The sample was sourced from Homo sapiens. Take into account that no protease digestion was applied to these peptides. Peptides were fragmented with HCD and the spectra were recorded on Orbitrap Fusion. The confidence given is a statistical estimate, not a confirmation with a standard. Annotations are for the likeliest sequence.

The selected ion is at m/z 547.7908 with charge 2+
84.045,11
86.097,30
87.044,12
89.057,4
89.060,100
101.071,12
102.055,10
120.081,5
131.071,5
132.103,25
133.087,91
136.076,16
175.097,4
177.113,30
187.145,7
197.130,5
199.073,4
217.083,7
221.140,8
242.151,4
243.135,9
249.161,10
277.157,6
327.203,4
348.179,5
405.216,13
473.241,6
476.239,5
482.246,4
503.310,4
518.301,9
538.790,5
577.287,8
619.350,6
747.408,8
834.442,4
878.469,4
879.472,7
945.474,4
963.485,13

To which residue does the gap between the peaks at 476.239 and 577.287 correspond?
They sit 101.048 apart, and that matches threonine (T) (residue mass 101.048).

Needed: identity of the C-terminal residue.
L/I (leucine or isoleucine).

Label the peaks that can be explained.
  86.097 Imm-L/I
  132.103 y1
  136.076 Imm-Y
  405.216 b3
  963.485 b8
  101.071 Imm-Q
  84.045 Imm-E-H2O
  249.161 a2
  102.055 Imm-E
  518.301 b4
  243.135 y2-H2O
  577.287 y5
  747.408 b6
  619.350 b5
  277.157 b2
  348.179 y3
  476.239 y4
  538.790 precursor-H2O 2+
  945.474 b8-H2O
  834.442 b7

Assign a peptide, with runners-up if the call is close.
{"YLQLTQSEL": "confident"}